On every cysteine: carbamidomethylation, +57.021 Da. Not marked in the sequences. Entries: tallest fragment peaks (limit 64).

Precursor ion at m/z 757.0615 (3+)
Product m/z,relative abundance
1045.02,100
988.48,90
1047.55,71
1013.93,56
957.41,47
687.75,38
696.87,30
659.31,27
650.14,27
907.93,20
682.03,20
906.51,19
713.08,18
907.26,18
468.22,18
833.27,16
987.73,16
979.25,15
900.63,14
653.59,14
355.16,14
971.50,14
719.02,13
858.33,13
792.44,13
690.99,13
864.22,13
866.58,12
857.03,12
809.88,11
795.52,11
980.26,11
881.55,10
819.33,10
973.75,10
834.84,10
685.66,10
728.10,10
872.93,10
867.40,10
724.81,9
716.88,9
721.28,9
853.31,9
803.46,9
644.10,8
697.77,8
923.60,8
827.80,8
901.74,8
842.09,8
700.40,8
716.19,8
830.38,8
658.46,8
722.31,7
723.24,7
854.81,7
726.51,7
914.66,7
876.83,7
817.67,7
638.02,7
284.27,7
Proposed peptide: DKLVAETVDRKNALEEYIY
Probability correct: 99%
PTMs: none
Elemental formula: C101H161N25O34
Theoretical neutral mass: 2268.1638 Da
Precursor error: -0.5 ppm
Matched intensity: 43%
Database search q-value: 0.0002
Organism: Schizosaccharomyces pombe
Neutral mass: 2268.163 Da
Assignments: 650.14 y10++, 659.31 b17+++, 685.66 b12++, 716.19 y5, 719.02 y18+++, 721.28 b13++, 842.09 b15++, 900.63 y7, 901.74 y7 iso1, 906.51 b16++, 907.93 y15++, 957.41 y16++, 971.50 b9, 988.48 b17++, 1013.93 y17++, 1045.02 b18++

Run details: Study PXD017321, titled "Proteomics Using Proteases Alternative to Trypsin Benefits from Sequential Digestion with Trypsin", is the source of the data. Sample organism: Schizosaccharomyces pombe OY26. Conditions of this sample: strain: oy26; material: whole cell lysate; extract: in-gel digest with AspN. The proteins underwent Asp-N digestion. Instrument: LTQ Orbitrap Elite, CID. Fragment m/z values are accurate only to about 0.5.